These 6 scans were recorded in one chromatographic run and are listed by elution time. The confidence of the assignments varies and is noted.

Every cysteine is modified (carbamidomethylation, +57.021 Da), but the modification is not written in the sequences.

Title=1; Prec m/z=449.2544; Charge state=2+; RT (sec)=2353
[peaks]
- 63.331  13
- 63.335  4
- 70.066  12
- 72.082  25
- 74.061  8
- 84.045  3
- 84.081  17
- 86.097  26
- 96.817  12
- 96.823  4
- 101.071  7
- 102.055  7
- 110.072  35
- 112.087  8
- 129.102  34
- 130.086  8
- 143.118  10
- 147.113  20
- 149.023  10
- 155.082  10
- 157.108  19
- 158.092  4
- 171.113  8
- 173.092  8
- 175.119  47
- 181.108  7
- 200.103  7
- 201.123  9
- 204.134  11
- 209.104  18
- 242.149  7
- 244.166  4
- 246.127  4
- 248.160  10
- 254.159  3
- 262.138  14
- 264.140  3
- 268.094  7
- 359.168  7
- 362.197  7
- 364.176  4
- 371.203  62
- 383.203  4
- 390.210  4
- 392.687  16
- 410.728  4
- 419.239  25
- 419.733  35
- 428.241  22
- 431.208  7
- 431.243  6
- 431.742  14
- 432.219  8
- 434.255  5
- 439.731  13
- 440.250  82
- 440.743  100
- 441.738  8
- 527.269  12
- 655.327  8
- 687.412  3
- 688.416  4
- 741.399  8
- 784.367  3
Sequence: no confident match
Neutral mass: 896.494 Da

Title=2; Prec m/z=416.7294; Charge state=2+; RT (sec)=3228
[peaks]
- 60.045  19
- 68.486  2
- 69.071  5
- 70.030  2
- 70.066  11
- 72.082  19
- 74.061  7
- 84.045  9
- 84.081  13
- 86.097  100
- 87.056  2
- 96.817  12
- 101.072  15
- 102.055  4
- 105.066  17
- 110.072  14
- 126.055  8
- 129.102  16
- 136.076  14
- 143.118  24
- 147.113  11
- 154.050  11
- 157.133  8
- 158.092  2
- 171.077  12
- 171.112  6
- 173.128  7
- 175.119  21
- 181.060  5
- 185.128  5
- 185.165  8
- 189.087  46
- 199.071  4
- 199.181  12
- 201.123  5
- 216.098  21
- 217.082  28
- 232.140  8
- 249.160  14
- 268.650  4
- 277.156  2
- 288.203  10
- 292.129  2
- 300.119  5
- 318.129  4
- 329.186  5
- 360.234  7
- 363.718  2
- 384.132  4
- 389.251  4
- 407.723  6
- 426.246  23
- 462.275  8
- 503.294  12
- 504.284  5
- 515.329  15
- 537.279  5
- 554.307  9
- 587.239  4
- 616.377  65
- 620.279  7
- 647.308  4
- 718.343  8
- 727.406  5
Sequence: SETVQIR
Estimated confidence: outside chance
Other candidates: nothing close
Neutral mass: 831.444 Da
Peak identities:
60.05: a1
72.08: imm. V
74.06: imm. T
84.05: imm. E-H2O
86.10: imm. L/I
101.07: imm. Q
102.06: imm. E
158.09: y1-NH3
173.13: internal TV-CO
175.12: y1
189.09: a2
199.07: b2-H2O
201.12: internal TV
217.08: b2
288.20: y2
300.12: b3-H2O
318.13: b3
407.72: precursor-H2O(2+)
515.33: y4
616.38: y5
727.41: y6-H2O

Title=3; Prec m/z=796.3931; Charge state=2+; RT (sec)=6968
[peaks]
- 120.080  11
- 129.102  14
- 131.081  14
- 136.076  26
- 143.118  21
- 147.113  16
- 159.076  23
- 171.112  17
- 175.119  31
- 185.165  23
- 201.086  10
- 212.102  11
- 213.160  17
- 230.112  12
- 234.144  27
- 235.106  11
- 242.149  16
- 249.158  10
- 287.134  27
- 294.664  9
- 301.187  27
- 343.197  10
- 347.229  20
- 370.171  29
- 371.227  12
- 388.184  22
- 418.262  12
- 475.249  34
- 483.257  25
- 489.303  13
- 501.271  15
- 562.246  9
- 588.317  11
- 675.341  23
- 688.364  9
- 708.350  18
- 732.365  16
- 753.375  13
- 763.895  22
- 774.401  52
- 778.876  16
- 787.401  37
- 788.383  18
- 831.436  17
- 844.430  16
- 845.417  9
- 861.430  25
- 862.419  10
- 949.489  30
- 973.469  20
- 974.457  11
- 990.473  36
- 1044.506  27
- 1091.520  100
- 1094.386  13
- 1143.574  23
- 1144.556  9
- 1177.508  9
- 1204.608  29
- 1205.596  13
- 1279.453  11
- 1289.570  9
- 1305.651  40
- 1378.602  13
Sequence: no peptide assigned
Neutral mass: 1590.772 Da
Several fragments fit a peptide of similar m/z: RVTINKDTTTIVAEGNEAAVGAR (3+), giving y1 175.12, y8 787.40, y9 844.43, y10 973.47, y11 1044.51, y12 1143.57

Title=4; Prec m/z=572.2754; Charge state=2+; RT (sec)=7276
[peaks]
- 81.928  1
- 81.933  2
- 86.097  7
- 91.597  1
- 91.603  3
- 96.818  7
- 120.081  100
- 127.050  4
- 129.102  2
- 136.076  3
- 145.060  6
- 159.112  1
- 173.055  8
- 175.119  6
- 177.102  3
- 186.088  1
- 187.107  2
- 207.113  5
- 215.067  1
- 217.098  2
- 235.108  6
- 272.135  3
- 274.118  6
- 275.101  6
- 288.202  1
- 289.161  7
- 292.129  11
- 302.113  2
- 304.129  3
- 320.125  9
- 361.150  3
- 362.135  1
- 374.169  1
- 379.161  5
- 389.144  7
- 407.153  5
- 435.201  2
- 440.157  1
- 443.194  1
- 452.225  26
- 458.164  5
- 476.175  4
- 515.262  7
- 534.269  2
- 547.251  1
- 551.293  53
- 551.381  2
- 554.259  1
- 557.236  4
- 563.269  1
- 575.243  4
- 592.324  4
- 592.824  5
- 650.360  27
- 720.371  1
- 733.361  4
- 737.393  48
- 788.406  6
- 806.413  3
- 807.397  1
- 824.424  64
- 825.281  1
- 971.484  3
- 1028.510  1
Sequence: none found
Neutral mass: 1142.536 Da

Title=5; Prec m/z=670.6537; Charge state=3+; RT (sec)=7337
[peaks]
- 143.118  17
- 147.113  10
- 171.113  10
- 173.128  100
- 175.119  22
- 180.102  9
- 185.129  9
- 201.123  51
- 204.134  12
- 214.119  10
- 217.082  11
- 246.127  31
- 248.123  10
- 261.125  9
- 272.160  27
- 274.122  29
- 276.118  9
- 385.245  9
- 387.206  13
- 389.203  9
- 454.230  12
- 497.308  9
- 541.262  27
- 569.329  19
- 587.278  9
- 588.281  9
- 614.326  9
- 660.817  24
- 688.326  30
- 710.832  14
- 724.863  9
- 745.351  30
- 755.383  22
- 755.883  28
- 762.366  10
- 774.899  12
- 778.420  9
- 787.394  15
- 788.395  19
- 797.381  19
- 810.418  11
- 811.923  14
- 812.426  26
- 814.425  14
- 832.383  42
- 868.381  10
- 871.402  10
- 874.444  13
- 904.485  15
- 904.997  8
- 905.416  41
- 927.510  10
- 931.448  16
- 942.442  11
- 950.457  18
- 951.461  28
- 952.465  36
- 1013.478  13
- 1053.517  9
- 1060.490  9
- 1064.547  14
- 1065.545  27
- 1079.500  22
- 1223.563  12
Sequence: not identified
Neutral mass: 2008.939 Da

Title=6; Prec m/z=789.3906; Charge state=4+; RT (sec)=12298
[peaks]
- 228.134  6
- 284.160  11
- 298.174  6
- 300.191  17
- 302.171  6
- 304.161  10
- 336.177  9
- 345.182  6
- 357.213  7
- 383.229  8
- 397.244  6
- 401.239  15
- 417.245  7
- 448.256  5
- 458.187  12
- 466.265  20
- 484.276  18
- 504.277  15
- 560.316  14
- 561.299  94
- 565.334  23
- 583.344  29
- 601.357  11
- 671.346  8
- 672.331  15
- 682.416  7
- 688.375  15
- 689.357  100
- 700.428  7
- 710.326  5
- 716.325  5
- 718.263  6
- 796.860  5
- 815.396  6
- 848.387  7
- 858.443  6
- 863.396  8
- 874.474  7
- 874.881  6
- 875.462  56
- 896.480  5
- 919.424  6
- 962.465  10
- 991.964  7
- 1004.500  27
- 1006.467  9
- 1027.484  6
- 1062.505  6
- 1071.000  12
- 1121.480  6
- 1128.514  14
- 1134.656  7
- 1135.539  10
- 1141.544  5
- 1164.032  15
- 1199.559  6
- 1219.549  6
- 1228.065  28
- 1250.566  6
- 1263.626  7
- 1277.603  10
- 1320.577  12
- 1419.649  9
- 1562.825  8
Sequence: unassigned
Neutral mass: 3153.533 Da

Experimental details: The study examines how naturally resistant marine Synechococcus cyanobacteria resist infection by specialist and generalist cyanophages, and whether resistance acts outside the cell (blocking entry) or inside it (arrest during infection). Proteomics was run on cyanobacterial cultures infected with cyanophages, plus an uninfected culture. Sample details: organism: Synechococcus; treatment: uninfected. The sample was digested using trypsin. Spectra were recorded on Q Exactive using HCD fragmentation.